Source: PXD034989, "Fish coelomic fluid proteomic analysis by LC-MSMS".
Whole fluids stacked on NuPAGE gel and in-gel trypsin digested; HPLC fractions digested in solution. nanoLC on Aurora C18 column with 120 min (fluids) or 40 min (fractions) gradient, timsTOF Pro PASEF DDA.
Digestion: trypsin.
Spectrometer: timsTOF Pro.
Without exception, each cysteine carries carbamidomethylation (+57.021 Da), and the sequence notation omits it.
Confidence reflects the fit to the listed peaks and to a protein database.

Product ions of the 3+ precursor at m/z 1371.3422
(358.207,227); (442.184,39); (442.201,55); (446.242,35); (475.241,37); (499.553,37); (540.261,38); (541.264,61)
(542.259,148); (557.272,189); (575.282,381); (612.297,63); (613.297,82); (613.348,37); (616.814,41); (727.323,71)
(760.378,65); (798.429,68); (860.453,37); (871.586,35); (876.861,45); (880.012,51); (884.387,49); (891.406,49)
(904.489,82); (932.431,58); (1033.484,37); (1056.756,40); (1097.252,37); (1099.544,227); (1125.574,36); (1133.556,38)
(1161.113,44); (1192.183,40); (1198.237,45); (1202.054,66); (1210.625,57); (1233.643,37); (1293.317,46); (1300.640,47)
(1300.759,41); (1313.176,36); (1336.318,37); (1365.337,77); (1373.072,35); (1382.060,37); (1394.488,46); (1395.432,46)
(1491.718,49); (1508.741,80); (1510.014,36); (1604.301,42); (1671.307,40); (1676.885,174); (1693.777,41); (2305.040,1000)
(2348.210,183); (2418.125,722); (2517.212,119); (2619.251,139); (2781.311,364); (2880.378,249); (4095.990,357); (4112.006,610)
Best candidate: SMAALTPYAQVVVYTVLPSGEAVADSMNFPIEECLPNK (highly likely)
PTMs: only the fixed ones | Elemental formula: C183H287N43O58S3 | Calculated mass: 4110.9992 Da | Precursor error: +1.3 ppm | Share of listed intensity explained: 65% | Cleavages seen: 13 of 37 | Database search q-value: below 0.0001 | Protein: Uncharacterized protein (A0A8C1MBU9) | Observed mass: 4111.005 Da
Annotation: [(358.21, "y3"), (541.26, "y9-H2O++"), (557.27, "b6-H2O"), (575.28, "b6"), (932.43, "y16++"), (1099.54, "y9"), (1133.56, "b11"), (1300.64, "y24-H2O++"), (1365.34, "prec-H2O+++"), (1491.72, "y12"), (1676.89, "b16-H2O"), (1693.78, "y14"), (2305.04, "y21"), (2348.21, "b23"), (2418.13, "y22"), (2517.21, "y23"), (2781.31, "y25"), (2880.38, "y26"), (4112.01, "prec")]